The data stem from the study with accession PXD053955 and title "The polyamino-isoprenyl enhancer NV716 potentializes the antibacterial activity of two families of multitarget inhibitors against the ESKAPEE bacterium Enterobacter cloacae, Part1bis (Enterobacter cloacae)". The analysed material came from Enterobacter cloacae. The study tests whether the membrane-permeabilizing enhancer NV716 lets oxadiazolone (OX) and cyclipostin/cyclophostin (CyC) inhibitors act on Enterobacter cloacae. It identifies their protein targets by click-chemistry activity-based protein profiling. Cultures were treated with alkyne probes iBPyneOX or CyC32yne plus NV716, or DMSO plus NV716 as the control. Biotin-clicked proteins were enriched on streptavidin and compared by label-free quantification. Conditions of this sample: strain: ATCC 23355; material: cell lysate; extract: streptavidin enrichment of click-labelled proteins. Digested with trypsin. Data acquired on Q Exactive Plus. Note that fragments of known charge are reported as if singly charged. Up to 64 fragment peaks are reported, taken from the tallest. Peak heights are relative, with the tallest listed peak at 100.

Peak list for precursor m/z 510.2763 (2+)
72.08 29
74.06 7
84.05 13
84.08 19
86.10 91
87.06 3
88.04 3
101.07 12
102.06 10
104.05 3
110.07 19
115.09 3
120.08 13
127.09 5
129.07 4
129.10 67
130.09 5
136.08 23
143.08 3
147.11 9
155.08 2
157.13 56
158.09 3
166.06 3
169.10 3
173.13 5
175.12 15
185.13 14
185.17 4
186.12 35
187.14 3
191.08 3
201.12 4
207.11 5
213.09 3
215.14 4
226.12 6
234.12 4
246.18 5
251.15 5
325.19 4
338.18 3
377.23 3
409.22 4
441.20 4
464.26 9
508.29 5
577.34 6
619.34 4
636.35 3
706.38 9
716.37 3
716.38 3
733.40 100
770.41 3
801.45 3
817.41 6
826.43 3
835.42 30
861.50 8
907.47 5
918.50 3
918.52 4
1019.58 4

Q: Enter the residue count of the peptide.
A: It contains 9 residues.

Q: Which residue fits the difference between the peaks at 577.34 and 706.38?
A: Difference 129.04, in line with glutamate (E) (residue mass 129.04).

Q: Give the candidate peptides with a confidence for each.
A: AIEELSMVK (99%)

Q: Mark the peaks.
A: 72.08 (V immonium), 84.05 (E-H2O immonium), 84.08 (K-NH3 immonium), 86.10 (L/I immonium), 102.06 (E immonium), 104.05 (M immonium), 129.10 (y1-H2O), 130.09 (y1-NH3), 147.11 (y1), 157.13 (a2), 185.13 (b2), 246.18 (y2), 377.23 (y3), 464.26 (y4), 577.34 (y5), 706.38 (y6), 817.41 (y7-H2O), 835.42 (y7)

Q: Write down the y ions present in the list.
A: y1, y2, y3, y4, y5, y6 and y7.

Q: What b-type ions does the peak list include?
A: b2.

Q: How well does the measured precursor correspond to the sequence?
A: The mass error is +1.1 ppm, as the calculated m/z is 510.2757.

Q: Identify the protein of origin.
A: PTS trehalose transporter subunit IIBC (TUM16652_44280, A0ABD0BWI2), residues 47 to 55 (other genes whose proteins hold it: 5).